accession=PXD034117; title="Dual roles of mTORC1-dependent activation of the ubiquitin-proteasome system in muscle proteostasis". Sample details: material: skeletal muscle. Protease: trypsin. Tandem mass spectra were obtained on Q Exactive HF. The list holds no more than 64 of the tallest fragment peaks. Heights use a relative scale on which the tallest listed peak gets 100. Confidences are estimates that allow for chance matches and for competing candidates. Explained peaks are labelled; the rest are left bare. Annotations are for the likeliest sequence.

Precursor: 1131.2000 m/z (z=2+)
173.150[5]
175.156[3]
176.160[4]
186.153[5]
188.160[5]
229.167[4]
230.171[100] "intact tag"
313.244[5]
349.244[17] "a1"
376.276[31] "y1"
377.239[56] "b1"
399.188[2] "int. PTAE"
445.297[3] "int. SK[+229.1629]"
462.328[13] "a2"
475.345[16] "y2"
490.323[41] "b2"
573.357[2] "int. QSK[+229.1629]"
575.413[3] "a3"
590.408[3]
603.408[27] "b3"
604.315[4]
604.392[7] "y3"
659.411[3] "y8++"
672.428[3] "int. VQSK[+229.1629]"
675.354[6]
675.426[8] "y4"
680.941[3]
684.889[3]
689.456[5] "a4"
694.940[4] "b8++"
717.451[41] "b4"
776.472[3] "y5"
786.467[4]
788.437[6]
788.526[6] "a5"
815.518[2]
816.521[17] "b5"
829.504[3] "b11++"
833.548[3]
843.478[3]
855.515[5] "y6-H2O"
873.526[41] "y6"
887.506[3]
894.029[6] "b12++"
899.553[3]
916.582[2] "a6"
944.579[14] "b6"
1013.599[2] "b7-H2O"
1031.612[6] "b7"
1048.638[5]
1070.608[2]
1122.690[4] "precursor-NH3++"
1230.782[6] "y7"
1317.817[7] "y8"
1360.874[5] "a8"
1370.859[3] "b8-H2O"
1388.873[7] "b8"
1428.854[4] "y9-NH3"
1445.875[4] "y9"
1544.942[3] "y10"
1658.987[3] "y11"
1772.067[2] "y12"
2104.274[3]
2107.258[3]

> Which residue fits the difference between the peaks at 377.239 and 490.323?
Gap 113.084: leucine or isoleucine (L/I), residue mass 113.084.

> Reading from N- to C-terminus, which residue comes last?
Residue: lysine (K).

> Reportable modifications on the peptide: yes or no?
Yes. Present: a TMT 6/10/11-plex tag on the N-terminus, a TMT 6/10/11-plex tag on K8 and a TMT 6/10/11-plex tag on K14.

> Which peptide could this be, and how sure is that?
[+229.1629]-FILNVQSK[+229.1629]PTAEVK[+229.1629]
How sure: 0.99

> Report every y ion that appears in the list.
y1, y2, y3, y4, y5, y6, y7, y8, y9, y10, y11 and y12.

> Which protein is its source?
Titin (Ttn, A2ASS6), residues 34182 to 34195.